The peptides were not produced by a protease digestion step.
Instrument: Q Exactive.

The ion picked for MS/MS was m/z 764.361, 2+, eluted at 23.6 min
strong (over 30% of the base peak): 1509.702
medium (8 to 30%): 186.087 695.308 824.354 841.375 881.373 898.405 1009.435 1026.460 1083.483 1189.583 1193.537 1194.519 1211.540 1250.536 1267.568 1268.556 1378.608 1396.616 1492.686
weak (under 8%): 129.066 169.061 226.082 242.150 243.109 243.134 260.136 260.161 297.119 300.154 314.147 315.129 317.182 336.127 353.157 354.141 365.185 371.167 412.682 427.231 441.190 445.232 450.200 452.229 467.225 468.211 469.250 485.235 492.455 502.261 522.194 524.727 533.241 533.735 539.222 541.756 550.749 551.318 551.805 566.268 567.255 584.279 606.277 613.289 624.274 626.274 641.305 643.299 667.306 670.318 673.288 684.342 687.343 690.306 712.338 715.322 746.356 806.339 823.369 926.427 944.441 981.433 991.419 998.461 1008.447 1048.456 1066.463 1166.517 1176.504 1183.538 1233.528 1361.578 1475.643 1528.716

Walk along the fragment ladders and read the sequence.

Converting the precursor at m/z 764.361 (2+) to neutral mass gives 1526.707 Da.

y-ion series, C-terminus onward, starting at 19.018 (water plus a proton):
y2 260.161: +241.143 = a gap that may be L/I + Q (this step gives no order)
y3 317.182: +57.021 = G
y5 502.261: +185.079 = a gap that may be A + N, or G + Q (this step gives no order)
y7 687.343: +185.082 = a gap that may be A + N, or G + Q (this step gives no order)
y ion 944.441: +257.098 = a gap that may be A + W, or E + Q (this step gives no order)
Between the last y ion and the whole peptide (MH+): 583.27 = a stretch that the mass alone does not identify

Start at 1.007 (a proton) and follow the b series from the N-terminus:
b ion 469.250: +468.243 = a stretch that the mass alone does not identify
b ion 584.279: +115.029 = D
b ion 641.305: +57.026 = G
b ion 712.338: +71.033 = A
b ion 841.375: +129.037 = E
b ion 898.405: +57.030 = G
b ion 1026.460: +128.055 = Q
b ion 1083.483: +57.023 = G
b ion 1211.540: +128.057 = Q
b ion 1268.556: +57.016 = G
b ion 1396.616: +128.060 = Q
Spacing between the final b ion and MH+ minus water: 113.09 = L/I

From these steps alone: [468.243 Da]DGAEGQGQGQL. Read L as L or I.

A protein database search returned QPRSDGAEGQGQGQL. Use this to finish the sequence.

468.243 = QPRS (calculated 468.244)
Total: 1526.707 Da calculated, 1526.707 Da from the precursor.

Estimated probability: 99%
Labelled peaks: {"y2": 260.161, "y3": 317.182, "y5": 502.261, "y7": 687.343, "y10": 944.441, "b4": 469.250, "b5": 584.279, "b6": 641.305, "b7": 712.338, "b8": 841.375, "b9": 898.405, "b10": 1026.460, "b11": 1083.483, "b12": 1211.540, "b12(2+)": 606.277, "b13": 1268.556, "b14": 1396.616, "y2-H2O": 242.150, "y2-NH3": 243.134, "y3-NH3": 300.154, "y4-H2O": 427.231, "y5-NH3": 485.235, "y6-NH3": 613.289, "y7-NH3": 670.318, "y10-H2O": 926.427, "y13-NH3(2+)": 643.299, "b4-NH3": 452.229, "b5-H2O": 566.268, "b5-NH3": 567.255, "b6-NH3": 624.274, "b7-NH3": 695.308, "b8-H2O": 823.369, "b8-NH3": 824.354, "b8-NH3(2+)": 412.682, "b9-NH3": 881.373, "b9-NH3(2+)": 441.190, "b10-H2O": 1008.447, "b10-NH3": 1009.435, "b11-NH3": 1066.463, "b11-H2O(2+)": 533.241, "b11-NH3(2+)": 533.735, "b12-H2O": 1193.537, "b12-NH3": 1194.519, "b13-H2O": 1250.536, "b13-NH3(2+)": 626.274, "b14-H2O": 1378.608, "b14-NH3(2+)": 690.306, "a7": 684.342, "a10": 998.461, "a12": 1183.538, "GA internal": 129.066, "GQ internal": 186.087, "GQG internal": 243.109, "EGQ-H2O internal": 297.119, "QGQ internal": 314.147, "EGQ internal": 315.129, "GQGQ internal": 371.167}